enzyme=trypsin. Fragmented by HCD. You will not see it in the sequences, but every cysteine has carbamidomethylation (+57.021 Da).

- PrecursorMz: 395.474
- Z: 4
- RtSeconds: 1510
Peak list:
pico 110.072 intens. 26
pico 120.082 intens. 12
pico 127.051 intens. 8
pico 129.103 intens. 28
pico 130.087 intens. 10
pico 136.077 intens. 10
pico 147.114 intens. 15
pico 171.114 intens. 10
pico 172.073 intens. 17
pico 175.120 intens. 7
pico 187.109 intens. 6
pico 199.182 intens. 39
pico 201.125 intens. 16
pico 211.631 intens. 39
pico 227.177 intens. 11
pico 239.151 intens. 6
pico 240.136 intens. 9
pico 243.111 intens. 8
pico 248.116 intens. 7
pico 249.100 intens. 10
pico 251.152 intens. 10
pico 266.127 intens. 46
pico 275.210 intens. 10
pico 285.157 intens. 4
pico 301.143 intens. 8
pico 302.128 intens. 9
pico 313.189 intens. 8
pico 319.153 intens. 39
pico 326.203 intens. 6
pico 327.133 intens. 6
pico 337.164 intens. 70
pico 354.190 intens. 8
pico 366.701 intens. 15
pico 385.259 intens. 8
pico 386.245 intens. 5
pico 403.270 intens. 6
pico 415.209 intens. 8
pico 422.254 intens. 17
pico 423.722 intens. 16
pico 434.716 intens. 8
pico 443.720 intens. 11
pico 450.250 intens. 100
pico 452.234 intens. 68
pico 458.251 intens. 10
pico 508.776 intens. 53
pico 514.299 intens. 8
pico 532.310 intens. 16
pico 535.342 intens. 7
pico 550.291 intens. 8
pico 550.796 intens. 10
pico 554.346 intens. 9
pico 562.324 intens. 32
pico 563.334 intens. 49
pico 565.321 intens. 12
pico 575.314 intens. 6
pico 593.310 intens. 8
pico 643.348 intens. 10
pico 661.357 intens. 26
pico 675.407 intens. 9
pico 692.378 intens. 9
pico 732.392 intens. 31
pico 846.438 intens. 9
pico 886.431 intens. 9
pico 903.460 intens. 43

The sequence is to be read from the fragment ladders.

Neutral precursor mass: 1577.867 Da, from m/z 395.474 at charge 4+.

y ions in order from the C-terminus, measured from water plus a proton (19.018):
y1 147.114: +128.096 = K
y2 275.210: +128.096 = K
y3 403.270: +128.060 = Q
y4 532.310: +129.040 = E
y5 661.357: +129.047 = E
y6 732.392: +71.035 = A
y7 846.438: +114.046 = N
y8 903.460: +57.022 = G
Delta (MH+ - last y): 675.41 = a gap, left open

The b ions, taken from the N-terminus, build up from a proton (1.007):
b2 266.127: +265.120 = a gap that could be H + Q
b3 337.164: +71.037 = A
b4 450.250: +113.086 = L/I
b5 563.334: +113.084 = L/I

b 563.334 plus y 903.460 differs from the neutral mass plus two protons by 113.09 = L/I

Reading, N- to C-terminus: [265.120]ALLLGNAEEQKK (unresolved stretches are given as masses). Mass does not tell L from I, so L stands for either.

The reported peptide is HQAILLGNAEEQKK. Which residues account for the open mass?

265.120 = HQ (calculated 265.117)
Total: 1577.853 Da calculated, 1577.867 Da from the precursor.

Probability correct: 99%
Labelled peaks: imm H (110.072) | y1-H2O (129.103) | y1-NH3 (130.087) | y1 (147.114) | int(LG) (171.114) | int(GN) (172.073) | int(IL-CO) (199.182) | int(IL) (227.177) | int(GNA) (243.111) | b2-H2O (248.116) | b2-NH3 (249.100) | b2 (266.127) | y2 (275.210) | int(LGN) (285.157) | int(QAI) (313.189) | b3-H2O (319.153) | b3 (337.164) | y6²⁺ (366.701) | y3-H2O (385.259) | y3-NH3 (386.245) | y3 (403.270) | y7-NH3²⁺ (415.209) | a4 (422.254) | y7²⁺ (423.722) | y8-NH3²⁺ (443.720) | b4 (450.250) | y8²⁺ (452.234) | y9²⁺ (508.776) | y4-H2O (514.299) | y4 (532.310) | a5 (535.342) | b5 (563.334) | y10²⁺ (565.321) | y5-H2O (643.348) | y5 (661.357) | y6 (732.392) | y7 (846.438) | y8-NH3 (886.431) | y8 (903.460)